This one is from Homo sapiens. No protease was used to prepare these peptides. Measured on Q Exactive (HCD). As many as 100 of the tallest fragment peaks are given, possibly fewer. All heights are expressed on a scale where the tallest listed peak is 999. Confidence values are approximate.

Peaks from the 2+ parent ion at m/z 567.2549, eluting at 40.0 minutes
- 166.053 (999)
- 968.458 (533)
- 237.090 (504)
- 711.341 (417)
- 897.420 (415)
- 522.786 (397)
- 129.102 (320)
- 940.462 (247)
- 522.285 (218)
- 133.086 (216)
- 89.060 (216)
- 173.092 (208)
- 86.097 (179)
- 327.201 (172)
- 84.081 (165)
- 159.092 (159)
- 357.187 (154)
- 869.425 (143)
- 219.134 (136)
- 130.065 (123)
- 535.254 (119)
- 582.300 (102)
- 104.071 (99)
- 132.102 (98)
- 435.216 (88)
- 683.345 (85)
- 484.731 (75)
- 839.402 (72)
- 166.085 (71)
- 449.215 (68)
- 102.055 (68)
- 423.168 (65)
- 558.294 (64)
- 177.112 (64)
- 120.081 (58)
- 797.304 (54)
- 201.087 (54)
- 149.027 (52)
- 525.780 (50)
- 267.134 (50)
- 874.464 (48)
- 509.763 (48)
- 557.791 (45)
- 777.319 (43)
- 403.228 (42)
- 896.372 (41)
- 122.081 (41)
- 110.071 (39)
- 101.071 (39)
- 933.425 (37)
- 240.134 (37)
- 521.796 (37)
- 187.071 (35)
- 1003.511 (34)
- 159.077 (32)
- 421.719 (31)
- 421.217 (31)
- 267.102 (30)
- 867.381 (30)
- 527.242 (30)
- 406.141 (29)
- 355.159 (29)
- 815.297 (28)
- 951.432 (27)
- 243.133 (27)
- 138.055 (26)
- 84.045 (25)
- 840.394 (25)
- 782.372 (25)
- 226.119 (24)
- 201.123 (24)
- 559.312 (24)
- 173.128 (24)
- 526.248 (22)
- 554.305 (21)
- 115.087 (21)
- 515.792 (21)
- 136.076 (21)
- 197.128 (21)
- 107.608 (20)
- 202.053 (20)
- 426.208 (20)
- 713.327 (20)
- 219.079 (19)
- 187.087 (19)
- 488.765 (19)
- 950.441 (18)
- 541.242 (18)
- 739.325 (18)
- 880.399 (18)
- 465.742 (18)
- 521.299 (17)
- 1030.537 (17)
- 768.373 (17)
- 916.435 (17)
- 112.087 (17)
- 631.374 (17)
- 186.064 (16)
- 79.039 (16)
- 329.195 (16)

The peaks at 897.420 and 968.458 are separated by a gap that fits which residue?
Gap of 71.038 observed, consistent with residue mass 71.037 for alanine (A).

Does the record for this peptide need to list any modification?
Yes, the following: oxidation on M9.

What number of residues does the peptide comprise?
Number of residues: 9.

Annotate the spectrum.
166.053 (y1) | 968.458 (b8) | 237.090 (y2) | 711.341 (b6) | 897.420 (b7) | 940.462 (a8) | 173.092 (a2) | 159.092 (imm W) | 357.187 (b3) | 869.425 (a7) | 535.254 (prec-CH4SO^2) | 582.300 (b5) | 683.345 (a6) | 484.731 (b8^2) | 449.215 (b7^2) | 102.055 (imm E) | 423.168 (y3) | 201.087 (b2) | 777.319 (y6) | 101.071 (imm Q) | 933.425 (y7) | 355.159 (internal PQE) | 951.432 (b8-NH3) | 84.045 (imm E-H2O) | 226.119 (internal PQ) | 554.305 (a5) | 713.327 (y6-CH4SO) | 219.079 (y2-H2O) | 950.441 (b8-H2O) | 541.242 (internal PQEW) | 880.399 (b7-NH3) | 112.087 (imm R-NH3) | 329.195 (a3)

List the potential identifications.
1. AERPQEWAM(ox) [99%]

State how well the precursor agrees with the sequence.
The theoretical m/z is 567.2558, which gives an error of -1.7 ppm.

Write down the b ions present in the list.
b2, b3, b5, b6, b7 and b8.

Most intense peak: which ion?
m/z 166.053 is labelled y1, which refers to the last residue (M), charge 1+.